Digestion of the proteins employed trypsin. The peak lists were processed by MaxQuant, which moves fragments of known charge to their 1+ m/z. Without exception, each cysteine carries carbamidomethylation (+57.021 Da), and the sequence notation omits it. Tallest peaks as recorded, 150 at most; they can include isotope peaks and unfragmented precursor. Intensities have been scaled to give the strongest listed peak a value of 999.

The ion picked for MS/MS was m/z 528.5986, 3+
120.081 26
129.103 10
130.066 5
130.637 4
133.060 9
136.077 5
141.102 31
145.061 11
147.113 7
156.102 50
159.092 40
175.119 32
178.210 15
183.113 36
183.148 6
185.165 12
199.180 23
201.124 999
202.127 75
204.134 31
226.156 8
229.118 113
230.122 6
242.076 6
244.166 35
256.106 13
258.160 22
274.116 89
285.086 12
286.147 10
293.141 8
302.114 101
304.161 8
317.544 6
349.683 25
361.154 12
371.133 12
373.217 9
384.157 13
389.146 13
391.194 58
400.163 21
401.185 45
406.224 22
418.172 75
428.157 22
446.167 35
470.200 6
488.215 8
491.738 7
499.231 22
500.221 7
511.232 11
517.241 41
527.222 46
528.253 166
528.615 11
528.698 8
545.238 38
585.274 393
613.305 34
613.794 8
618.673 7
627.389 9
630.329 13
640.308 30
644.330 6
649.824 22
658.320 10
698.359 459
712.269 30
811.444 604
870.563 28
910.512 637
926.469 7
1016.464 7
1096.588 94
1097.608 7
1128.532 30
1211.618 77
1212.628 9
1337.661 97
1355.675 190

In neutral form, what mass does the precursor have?
The calculation (m/z − 1.00728) × 3 returns 1582.774 Da.

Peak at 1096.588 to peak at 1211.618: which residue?
The gap amounts to 115.030; the matching residue is asparagine (N) with deamidation at residue mass 115.027.

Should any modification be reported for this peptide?
Yes, the peptide is modified: deamidation on N5.

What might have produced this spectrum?
DIGSN(+0.98)WVILGHSER
Estimated confidence: 98%

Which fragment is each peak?
145.061 internal-GS, 159.092 Imm-W, 175.119 y1+, 201.124 a2+, 202.127 a2+ 13C, 229.118 b2+, 230.122 b2+ 13C, 274.116 internal-N(+0.98)W-CO, 293.141 y5++, 302.114 internal-N(+0.98)W, 304.161 y2+, 349.683 y6++, 371.133 internal-SN(+0.98)W-H2O, 389.146 internal-SN(+0.98)W, 391.194 y3+, 401.185 internal-N(+0.98)WV, 406.224 y7++, 446.167 internal-GSN(+0.98)W, 488.215 internal-SN(+0.98)WV, 585.274 y5+, 649.824 y11++, 698.359 y6+, 811.444 y7+, 910.512 y8+, 1096.588 y9+, 1211.618 y10+, 1212.628 y10+ 13C, 1337.661 y12-H2O+, 1355.675 y12+

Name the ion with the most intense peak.
m/z 201.124: a2+, the first 2 residues (DI), charge 1+, minus CO.

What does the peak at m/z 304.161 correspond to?
m/z 304.161 corresponds to y2+, i.e. the last 2 residues (ER), charge 1+.

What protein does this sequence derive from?
Triosephosphate isomerase (LOC113493924, A0A7E5VHI3, Trichoplusia ni), residues 84 to 97; it is shared, with other genes numbering 1.

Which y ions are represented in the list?
y1, y2, y3, y5, y6, y7, y8, y9, y10, y11 and y12.